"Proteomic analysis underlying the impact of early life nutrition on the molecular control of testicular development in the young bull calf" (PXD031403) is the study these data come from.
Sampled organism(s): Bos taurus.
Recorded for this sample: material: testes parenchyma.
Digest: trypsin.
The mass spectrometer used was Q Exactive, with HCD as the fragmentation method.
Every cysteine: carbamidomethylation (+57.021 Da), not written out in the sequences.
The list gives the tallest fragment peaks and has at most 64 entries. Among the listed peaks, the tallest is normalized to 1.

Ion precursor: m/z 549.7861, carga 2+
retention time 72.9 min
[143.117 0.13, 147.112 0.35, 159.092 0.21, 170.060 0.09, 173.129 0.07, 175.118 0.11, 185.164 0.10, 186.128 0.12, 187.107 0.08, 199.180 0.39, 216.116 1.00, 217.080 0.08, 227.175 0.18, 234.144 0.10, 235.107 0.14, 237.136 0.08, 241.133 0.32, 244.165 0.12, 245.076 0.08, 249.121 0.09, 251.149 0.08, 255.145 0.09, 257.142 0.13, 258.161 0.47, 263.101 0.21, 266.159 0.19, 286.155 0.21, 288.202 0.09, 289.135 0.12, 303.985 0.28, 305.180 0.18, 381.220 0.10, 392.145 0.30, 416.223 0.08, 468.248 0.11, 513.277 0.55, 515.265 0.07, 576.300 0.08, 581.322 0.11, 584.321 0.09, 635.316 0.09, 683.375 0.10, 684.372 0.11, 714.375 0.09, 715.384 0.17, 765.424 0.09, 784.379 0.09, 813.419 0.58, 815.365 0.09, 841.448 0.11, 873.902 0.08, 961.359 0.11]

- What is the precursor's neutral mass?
  It is 1097.558 Da, since (m/z − 1.00728) × 2 gives that value.

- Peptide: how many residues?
  9 residues.

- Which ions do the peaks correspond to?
  813.42	y7
258.16	a2
147.11	y1
286.16	b2
159.09	immonium W
305.18	y3
581.32	y5
468.25	y4
234.14	y2

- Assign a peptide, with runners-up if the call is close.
  WVMTLYASK - 99%

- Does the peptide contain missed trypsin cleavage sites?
  No missed sites.

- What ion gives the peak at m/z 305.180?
  m/z 305.180 corresponds to y3, i.e. the last 3 residues (ASK), charge 1+.

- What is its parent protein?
  Dehydrogenase/reductase (SDR family) member 1 (DHRS1, Q2KIS4), residues 303 to 311.

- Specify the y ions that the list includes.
  y1, y2, y3, y4, y5 and y7.